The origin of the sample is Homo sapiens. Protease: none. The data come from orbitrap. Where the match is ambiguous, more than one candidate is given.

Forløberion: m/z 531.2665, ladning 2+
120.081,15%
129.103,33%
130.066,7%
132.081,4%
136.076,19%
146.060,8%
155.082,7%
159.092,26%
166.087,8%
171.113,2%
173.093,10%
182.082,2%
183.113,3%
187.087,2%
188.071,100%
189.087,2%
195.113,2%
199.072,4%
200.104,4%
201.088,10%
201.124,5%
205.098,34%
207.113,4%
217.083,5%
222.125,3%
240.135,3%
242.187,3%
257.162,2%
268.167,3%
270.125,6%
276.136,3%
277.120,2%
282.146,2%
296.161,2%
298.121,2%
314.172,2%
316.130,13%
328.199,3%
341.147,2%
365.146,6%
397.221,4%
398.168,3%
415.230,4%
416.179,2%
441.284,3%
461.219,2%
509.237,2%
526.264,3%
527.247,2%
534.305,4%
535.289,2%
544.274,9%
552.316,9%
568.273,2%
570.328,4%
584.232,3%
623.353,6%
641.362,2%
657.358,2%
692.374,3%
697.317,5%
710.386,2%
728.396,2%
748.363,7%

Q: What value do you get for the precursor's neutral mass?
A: It comes to 1060.518 Da, via (m/z − 1.00728) × 2.

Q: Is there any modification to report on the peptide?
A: Modifications to report: none.

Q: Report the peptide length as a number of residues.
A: It has 9 residues.

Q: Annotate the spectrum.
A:
immonium W: 159.092
a2+: 173.093
y1-H2O+: 187.087
b2+: 201.088
y1+: 205.098
b3-H2O+: 296.161
b3+: 314.172
y2-H2O+: 316.130
int KQA: 328.199
int KQAS: 415.230
int QASE: 416.179
int AIKQ: 441.284
b5-H2O+: 552.316
b5+: 570.328
b6-H2O+: 623.353
b6+: 641.362
b7-H2O+: 710.386
b7+: 728.396
y6+: 748.363

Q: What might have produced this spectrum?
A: EAIKQASEW (prob. 99%)

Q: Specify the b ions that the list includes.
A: b2, b3, b5, b6 and b7.

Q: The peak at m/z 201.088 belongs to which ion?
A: Ion b2+ is the peak at m/z 201.088: the first 2 residues (EA), charge 1+.

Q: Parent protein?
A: Protein mono-ADP-ribosyltransferase PARP4 (PARP4, Q9UKK3), residues 1667 to 1675.